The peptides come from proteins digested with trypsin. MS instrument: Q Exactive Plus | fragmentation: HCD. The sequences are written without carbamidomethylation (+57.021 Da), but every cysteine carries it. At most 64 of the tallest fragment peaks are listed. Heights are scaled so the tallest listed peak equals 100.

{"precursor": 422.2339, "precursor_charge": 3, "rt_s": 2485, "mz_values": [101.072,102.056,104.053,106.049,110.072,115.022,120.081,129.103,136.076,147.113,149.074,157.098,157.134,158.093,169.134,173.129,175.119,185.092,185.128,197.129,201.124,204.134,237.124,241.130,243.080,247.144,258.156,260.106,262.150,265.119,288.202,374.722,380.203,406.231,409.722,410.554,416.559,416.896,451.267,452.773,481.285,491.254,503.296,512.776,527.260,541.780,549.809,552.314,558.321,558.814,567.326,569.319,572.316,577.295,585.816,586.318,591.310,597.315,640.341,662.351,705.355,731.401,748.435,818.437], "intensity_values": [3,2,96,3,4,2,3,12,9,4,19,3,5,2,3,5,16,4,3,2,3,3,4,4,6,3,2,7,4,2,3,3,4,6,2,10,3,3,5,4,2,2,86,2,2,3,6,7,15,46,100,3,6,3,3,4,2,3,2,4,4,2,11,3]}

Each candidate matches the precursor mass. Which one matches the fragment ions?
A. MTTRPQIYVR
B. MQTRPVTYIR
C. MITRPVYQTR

MQTRPVTYIR (B). Matching b and y ions: 2 for A, 10 for B and 2 for C.

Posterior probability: 99%
Identified fragments:
101.072,imm(Q)
104.053,imm(M)
136.076,imm(Y)
158.093,y1-NH3
169.134,internal PV-CO
173.129,internal VT-CO
175.119,y1
197.129,internal PV
201.124,internal VT
237.124,internal TY-CO
243.080,b2-NH3
258.156,internal TR
260.106,b2
265.119,internal TY
288.202,y2
374.722,y6++
416.559,parent-NH3+++
416.896,parent-NH3+++ M+1
451.267,y3
452.773,y7++
503.296,y8++
552.314,y4
558.321,y9-H2O++
558.814,y9-NH3++
567.326,y9++
748.435,y6